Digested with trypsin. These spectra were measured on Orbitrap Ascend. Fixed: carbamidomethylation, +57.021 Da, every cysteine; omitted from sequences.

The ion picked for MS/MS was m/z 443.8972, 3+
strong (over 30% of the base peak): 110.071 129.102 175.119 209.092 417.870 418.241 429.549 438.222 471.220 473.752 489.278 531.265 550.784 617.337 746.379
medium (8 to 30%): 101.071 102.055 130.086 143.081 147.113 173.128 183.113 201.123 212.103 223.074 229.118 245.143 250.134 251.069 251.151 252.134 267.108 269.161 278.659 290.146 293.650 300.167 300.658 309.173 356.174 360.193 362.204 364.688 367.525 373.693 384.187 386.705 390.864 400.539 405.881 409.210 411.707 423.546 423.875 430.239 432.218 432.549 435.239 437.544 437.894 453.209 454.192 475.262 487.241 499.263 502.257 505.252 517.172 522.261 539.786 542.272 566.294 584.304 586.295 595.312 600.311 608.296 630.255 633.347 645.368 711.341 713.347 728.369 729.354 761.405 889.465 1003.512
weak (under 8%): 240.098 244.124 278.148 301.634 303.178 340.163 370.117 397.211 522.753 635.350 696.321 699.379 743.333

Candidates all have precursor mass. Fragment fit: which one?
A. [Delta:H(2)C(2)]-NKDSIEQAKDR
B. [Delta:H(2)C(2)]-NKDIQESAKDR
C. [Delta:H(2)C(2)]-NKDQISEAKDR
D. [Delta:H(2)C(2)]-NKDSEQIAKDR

Answer: A ([Delta:H(2)C(2)]-NKDSIEQAKDR). Matching the b and y ions to the spectrum gives 18 for A, 10 for B, 10 for C and 12 for D.

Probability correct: 0.90
Peak identities: 101.071 -> imm. Q, 102.055 -> imm. E, 173.128 -> int SI-CO, 175.119 -> y1+, 183.113 -> int SI-H2O, 201.123 -> int SI, 245.143 -> y4++, 251.151 -> b2-H2O+, 252.134 -> b2-NH3+, 269.161 -> b2+, 290.146 -> y2+, 300.167 -> y5-H2O++, 300.658 -> y5-NH3++, 309.173 -> y5++, 364.688 -> y6-H2O++, 373.693 -> y6++, 384.187 -> b3+, 397.211 -> y10+++, 418.241 -> y3+, 430.239 -> y7++, 437.894 -> p-H2O+++, 438.222 -> p-NH3+++, 453.209 -> b4-H2O+, 454.192 -> b4-NH3+, 471.220 -> b4+, 473.752 -> y8++, 489.278 -> y4+, 522.261 -> y9-H2O++, 522.753 -> y9-NH3++, 531.265 -> y9++, 566.294 -> b5-H2O+, 584.304 -> b5+, 595.312 -> y10++, 600.311 -> y5-NH3+, 617.337 -> y5+, 696.321 -> b6-NH3+, 713.347 -> b6+, 728.369 -> y6-H2O+, 729.354 -> y6-NH3+, 746.379 -> y6+